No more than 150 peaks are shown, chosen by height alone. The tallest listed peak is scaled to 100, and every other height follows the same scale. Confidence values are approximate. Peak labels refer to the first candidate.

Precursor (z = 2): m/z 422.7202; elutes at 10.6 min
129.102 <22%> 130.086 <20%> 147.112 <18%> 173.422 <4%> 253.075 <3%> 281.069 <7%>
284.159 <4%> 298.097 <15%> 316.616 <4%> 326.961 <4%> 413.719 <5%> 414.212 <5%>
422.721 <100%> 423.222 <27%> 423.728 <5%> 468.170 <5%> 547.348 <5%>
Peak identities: 147.112 is y1, 547.348 is y5, 298.097 is b2, 129.102 is y1-H2O, 130.086 is y1-NH3, 468.170 is b4-H2O, 413.719 is p-H2O^2+, 414.212 is p-NH3^2+, 422.721 is p^2+, 423.222 is p^2+ iso1, 423.728 is p^2+ iso2
Shortlist:
- C(+57.02)HSTLVK - 0.90
Chemical formula: C35H61N11O11S | Calculated monoisotopic mass: 843.4273 Da | Error: -1.7 ppm | Explained intensity: 90% | Bonds covered: 2 of 6 | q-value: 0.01 | From protein: Ubiquitin-ribosomal protein eS31 fusion protein (ubqC, P14797) | Location: 145-151 | Precursor neutral mass: 843.426 Da | Residues the ladder does not order: C1-H2, S3-V6

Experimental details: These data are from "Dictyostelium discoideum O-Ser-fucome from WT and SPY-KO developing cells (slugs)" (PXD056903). Species sampled: Dictyostelium discoideum. The sample: strain: AX3; genotype: wild type; treatment: immunoprecipitation with anti-O-Ser-fucose antibody; extract: anti-FOS immunoprecipitate. enzyme=trypsin. Mass spectrometer Q Exactive Plus, fragmentation HCD.